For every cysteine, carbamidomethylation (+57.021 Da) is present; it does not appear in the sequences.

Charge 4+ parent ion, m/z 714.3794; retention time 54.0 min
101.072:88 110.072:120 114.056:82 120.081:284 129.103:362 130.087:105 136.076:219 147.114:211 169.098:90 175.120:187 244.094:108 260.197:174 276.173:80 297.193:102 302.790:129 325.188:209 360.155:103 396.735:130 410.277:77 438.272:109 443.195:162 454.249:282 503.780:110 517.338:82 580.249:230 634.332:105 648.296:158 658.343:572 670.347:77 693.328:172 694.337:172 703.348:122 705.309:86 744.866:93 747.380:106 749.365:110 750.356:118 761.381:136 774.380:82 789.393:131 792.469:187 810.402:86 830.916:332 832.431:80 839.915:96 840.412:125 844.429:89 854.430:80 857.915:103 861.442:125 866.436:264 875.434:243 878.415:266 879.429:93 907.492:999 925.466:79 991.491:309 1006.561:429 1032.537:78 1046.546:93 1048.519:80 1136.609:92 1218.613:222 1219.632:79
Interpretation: (ac)-ASGNAHIGKPAPDFTATAVVDGAFKEIK (prob. 0.99)
Precursor mass error: +7.8 ppm
Share of listed intensity explained: 60%
Bonds covered: 16 of 27
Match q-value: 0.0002
Precursor neutral mass: 2853.488 Da
Order taken from the database: S2-A5, K9-A11, P12-F14, T15-A16, G22-F24, K25-E26
Fragment matches: [(907.492, "y8+"), (1006.561, "y9+"), (129.103, "y1-H2O+"), (830.916, "b17-H2O++"), (120.081, "imm(F)"), (454.249, "y8++"), (866.436, "b18-H2O++"), (875.434, "b18++"), (580.249, "b6+"), (147.114, "y1+"), (792.469, "y7+"), (260.197, "y2+"), (694.337, "b14-H2O++"), (693.328, "b7+"), (443.195, "b5+"), (789.393, "b16++"), (396.735, "y7++"), (840.412, "b17++ M+1"), (703.348, "b14++"), (110.072, "imm(H)"), (750.356, "b8+"), (503.780, "y9++"), (244.094, "int(DGA)"), (130.087, "y1-NH3+"), (360.155, "int(PDF)"), (297.193, "int(KPA)"), (839.915, "b17++"), (744.866, "b15-H2O++"), (1046.546, "b11+"), (169.098, "int(PA)"), (114.056, "b1+"), (517.338, "y4+"), (276.173, "int(FK)")]

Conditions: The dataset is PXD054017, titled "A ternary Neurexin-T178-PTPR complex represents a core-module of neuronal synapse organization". Organisms in this study: Mus musculus and Rattus norvegicus. Enzyme: trypsin. Ions fragmented via HCD.